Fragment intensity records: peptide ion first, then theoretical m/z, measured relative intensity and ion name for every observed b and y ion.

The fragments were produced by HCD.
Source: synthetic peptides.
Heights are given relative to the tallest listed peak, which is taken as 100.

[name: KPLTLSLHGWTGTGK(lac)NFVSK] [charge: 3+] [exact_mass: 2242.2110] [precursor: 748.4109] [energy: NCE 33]
MZ Height assignment
147.113 100 y1
226.155 47 b2
234.145 69 y2
333.213 19 y3
474.287 26 b9++
594.325 21 y5
745.873 22 y13++
753.487 35 b7
882.476 24 b16++
952.997 20 y17++
1009.531 88 y9
1009.539 88 y18++
1058.065 53 y19++
1110.579 54 y10
1353.680 76 y12
//

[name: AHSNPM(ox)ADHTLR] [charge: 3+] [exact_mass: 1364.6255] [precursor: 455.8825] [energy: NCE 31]
MZ Height assignment
175.119 60 y1
209.103 100 b2
254.119 5 b5++
263.658 13 y4++
288.203 8 y2
296.135 7 b3
327.637 5 b6++
356.690 4 y6++
389.251 12 y3
410.178 13 b4
478.735 69 y8++
489.198 1 b9++
526.310 35 y4
535.756 3 y9++
579.272 15 y10++
641.337 10 y5
647.802 2 y11++
654.266 6 b6
712.374 23 y6
840.331 1 b8
859.409 2 y7
956.462 9 y8
//

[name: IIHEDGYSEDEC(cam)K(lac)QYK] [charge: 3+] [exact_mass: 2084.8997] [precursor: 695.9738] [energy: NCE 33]
MZ Height assignment
147.113 100 y1
247.142 9 b4++
310.176 95 y2
364.234 38 b3
438.235 40 y3
493.277 28 b4
608.304 27 b5
638.351 55 y4
665.325 51 b6
828.389 71 b7
915.421 28 b8
1044.463 55 b9
1159.490 29 b10
//

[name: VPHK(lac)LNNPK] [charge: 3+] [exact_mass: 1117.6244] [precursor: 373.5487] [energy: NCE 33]
MZ Height assignment
147.113 23 y1
197.128 3 b2
244.166 99 y2
334.187 4 b3
358.208 17 y3
461.759 100 y7++
472.251 23 y4
510.285 35 y8++
585.336 49 y5
785.452 90 y6
922.510 19 y7
//

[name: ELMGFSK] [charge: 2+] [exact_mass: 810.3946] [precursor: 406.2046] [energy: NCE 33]
MZ Height assignment
147.113 40 y1
234.145 100 y2
243.134 3 b2
381.213 16 y3
438.235 74 y4
569.275 39 y5
682.359 2 y6
//

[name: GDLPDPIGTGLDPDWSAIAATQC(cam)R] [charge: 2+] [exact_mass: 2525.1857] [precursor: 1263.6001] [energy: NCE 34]
MZ Height assignment
175.119 18 y1
286.140 6 b3
335.150 5 y2
383.193 10 b4
463.208 4 y3
498.219 5 b5
564.256 10 y4
595.272 5 b6
635.293 21 y5
706.330 34 y6
819.414 7 y7
866.425 12 b9
890.451 10 y8
977.483 18 y9
1163.563 37 y10
1375.642 100 y12
1490.669 12 y13
1660.775 11 y15
1818.844 11 y17
//

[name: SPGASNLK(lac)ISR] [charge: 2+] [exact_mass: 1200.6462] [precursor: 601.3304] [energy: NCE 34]
MZ Height assignment
175.119 29 y1
185.092 24 b2
242.114 33 b3
262.151 17 y2
313.151 15 b4
375.235 16 y3
400.183 3 b5
414.217 3 b8++
470.759 1 b9++
514.226 2 b6
557.814 57 y10++
575.351 26 y4
627.310 3 b7
688.435 19 y5
802.478 26 y6
827.426 2 b8
889.510 76 y7
940.510 2 b9
960.547 33 y8
1017.569 100 y9
1027.542 2 b10
1114.621 3 y10
//

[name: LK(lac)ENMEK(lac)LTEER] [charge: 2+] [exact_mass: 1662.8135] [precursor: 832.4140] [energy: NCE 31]
MZ Height assignment
175.119 25 y1
304.162 29 y2
314.207 93 b2
433.204 21 y3
443.250 57 b3
534.252 48 y4
554.271 1 y8++
557.293 7 b4
647.336 37 y5
688.333 11 b5
745.358 1 b11++
775.872 10 y11++
817.376 4 b6
847.452 39 y6
976.495 43 y7
1017.492 2 b7
1107.535 30 y8
1130.576 1 b8
1221.578 91 y9
1350.621 100 y10
1550.737 1 y11
//

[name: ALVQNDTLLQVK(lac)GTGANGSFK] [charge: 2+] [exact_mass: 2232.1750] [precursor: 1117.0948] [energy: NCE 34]
MZ Height assignment
147.113 10 y1
185.128 39 b2
284.197 15 b3
294.181 10 y2
381.213 10 y3
412.255 6 b4
438.235 19 y4
552.278 33 y5
623.315 12 y6
680.336 40 y7
781.384 21 y8
838.405 100 y9
855.457 7 b8
968.541 6 b9
1038.521 85 y10
1137.590 49 y11
1265.648 39 y12
1378.733 40 y13
1491.817 9 y14
1592.864 9 y15
1821.934 7 y17
//

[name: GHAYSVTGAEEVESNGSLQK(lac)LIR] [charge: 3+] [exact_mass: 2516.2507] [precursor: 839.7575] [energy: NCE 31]
MZ Height assignment
175.119 100 y1
195.088 30 b2
266.125 26 b3
288.203 51 y2
401.287 52 y3
421.777 2 y6++
422.701 16 b9++
429.188 10 b4
465.293 2 y7++
487.222 28 b10++
493.803 2 y8++
516.220 8 b5
550.825 2 y9++
551.744 12 b11++
594.341 2 y10++
601.278 7 b12++
601.403 39 y4
615.289 29 b6
658.862 1 y11++
716.336 25 b7
729.462 58 y5
773.358 24 b8
794.847 3 b16++
838.363 3 b17++
842.546 40 y6
844.395 39 b9
894.905 4 b18++
929.578 22 y7
973.437 28 b10
986.599 68 y8
1058.993 1 b20++
1100.642 31 y9
1102.480 52 b11
1115.535 2 b21++
1172.077 2 b22++
1187.674 39 y10
1201.548 14 b12
1316.717 34 y11
1330.591 6 b13
1415.785 6 y12
1417.623 4 b14
1544.828 1 y13
1673.870 1 y14
1675.719 1 b17
1788.803 1 b18
1902.977 1 y17
//

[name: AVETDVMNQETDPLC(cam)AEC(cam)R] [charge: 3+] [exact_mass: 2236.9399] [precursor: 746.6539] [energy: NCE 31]
MZ Height assignment
171.113 62 b2
175.119 59 y1
300.155 22 b3
335.150 27 y2
348.134 20 y5++
401.203 13 b4
404.676 2 y6++
453.202 52 y7++
464.192 20 y3
516.230 36 b5
535.229 28 y4
615.298 41 b6
689.790 10 y11++
695.260 60 y5
808.344 34 y6
860.382 6 b8
905.397 100 y7
919.379 1 y15++
988.440 5 b9
1020.424 32 y8
1034.424 2 y17++
1117.483 4 b10
1121.471 17 y9
1250.514 11 y10
1333.558 1 b12
1492.615 1 y12
//